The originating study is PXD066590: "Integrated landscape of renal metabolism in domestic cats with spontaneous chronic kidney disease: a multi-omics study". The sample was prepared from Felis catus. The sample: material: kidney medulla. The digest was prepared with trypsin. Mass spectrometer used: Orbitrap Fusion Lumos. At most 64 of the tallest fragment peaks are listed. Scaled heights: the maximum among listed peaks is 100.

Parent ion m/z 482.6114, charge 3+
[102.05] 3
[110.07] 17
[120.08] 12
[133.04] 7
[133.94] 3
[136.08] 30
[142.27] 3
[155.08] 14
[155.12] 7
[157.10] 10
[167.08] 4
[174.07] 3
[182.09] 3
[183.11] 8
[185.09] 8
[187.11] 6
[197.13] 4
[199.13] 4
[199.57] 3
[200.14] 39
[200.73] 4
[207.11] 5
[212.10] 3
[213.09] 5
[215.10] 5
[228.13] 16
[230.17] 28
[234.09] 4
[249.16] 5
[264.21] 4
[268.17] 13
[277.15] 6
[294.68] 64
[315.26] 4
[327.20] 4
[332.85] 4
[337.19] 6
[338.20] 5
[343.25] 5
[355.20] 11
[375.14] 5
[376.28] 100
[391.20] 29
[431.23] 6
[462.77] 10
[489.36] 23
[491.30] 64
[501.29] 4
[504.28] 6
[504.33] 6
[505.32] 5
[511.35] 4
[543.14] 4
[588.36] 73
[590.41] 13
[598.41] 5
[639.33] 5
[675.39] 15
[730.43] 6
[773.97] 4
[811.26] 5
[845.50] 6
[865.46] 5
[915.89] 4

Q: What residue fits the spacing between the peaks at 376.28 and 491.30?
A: Here the gap is 115.02, a match for aspartate (D) with its residue mass of 115.03.

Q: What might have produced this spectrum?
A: NLYLPGLSPDK[TMT6plex] [0.99]

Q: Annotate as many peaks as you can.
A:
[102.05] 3 none
[110.07] 17 none
[120.08] 12 none
[133.04] 7 none
[133.94] 3 none
[136.08] 30 imm Y
[142.27] 3 none
[155.08] 14 internal-PG
[155.12] 7 none
[157.10] 10 internal-SP-CO
[167.08] 4 internal-SP-H2O
[174.07] 3 none
[182.09] 3 none
[183.11] 8 none
[185.09] 8 internal-SP
[187.11] 6 none
[197.13] 4 none
[199.13] 4 none
[199.57] 3 none
[200.14] 39 a2
[200.73] 4 none
[207.11] 5 none
[212.10] 3 none
[213.09] 5 internal-PD
[215.10] 5 none
[228.13] 16 b2
[230.17] 28 intact tag
[234.09] 4 none
[249.16] 5 internal-LY-CO
[264.21] 4 none
[268.17] 13 internal-LPG
[277.15] 6 internal-LY
[294.68] 64 y3²⁺
[315.26] 4 none
[327.20] 4 none
[332.85] 4 none
[337.19] 6 none
[338.20] 5 y4²⁺
[343.25] 5 none
[355.20] 11 internal-PGLS
[375.14] 5 none
[376.28] 100 y1
[391.20] 29 b3
[431.23] 6 internal-YLPG
[462.77] 10 y7-H2O²⁺
[489.36] 23 none
[491.30] 64 y2
[501.29] 4 none
[504.28] 6 b4
[504.33] 6 none
[505.32] 5 none
[511.35] 4 none
[543.14] 4 none
[588.36] 73 y3
[590.41] 13 none
[598.41] 5 none
[639.33] 5 none
[675.39] 15 y4
[730.43] 6 none
[773.97] 4 none
[811.26] 5 none
[845.50] 6 y6
[865.46] 5 none
[915.89] 4 none

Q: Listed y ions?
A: y1, y2, y3, y4 and y6.

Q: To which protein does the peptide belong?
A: Secreted phosphoprotein 24 (SPP2, A0ABI8A913), residues 195 to 205.